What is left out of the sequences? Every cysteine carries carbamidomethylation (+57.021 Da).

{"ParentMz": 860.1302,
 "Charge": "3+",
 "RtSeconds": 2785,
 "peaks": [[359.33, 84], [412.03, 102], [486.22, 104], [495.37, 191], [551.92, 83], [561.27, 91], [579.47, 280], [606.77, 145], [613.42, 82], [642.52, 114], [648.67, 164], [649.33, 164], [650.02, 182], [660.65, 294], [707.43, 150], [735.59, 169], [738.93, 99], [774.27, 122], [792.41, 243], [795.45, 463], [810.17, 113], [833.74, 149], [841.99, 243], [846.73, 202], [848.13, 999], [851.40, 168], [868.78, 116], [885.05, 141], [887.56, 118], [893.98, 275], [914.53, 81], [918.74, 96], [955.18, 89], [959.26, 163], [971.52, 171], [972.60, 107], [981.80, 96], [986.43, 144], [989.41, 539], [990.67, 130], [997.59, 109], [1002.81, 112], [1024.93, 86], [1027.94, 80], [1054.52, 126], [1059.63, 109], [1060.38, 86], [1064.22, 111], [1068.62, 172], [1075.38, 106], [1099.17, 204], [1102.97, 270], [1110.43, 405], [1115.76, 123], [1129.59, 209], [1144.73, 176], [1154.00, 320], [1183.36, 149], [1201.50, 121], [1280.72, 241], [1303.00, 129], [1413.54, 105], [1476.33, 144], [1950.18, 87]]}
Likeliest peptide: LFSGQTSAPIDYPVIPSVVFTSPR 90%
Molecular formula: C120H184N28O35
Calculated mass: 2577.3479 Da
Bond coverage: 10 of 23
Annotation: 359.33: y3, 989.41: y9, 495.37: y9^2, 551.92: y10^2, 1201.50: y11, 650.02: y12^2, 893.98: y16^2, 792.41: b8, 1280.72: b12, 738.93: b14^2, 795.45: b15^2, 887.56: b17^2, 986.43: b19^2, 1060.38: b20^2, 1110.43: b21^2, 1154.00: b22^2, 971.52: y9-18, 885.05: y16-18^2, 972.60: y9-18 13C

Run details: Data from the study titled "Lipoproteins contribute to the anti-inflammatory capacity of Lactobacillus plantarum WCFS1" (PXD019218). Sampled organism(s): Lactiplantibacillus plantarum WCFS1. The sample: strain: WCFS1; material: culture supernatant proteins; medium: chemically defined medium; extract: TCA precipitation, SDS-PAGE gel slices; genotype: lgt deletion mutant; fraction: gel slice 5. Protease used: trypsin. Note that the data were acquired on LTQ Orbitrap with CID fragmentation. The fragment scans are low resolution (about ±0.5 m/z).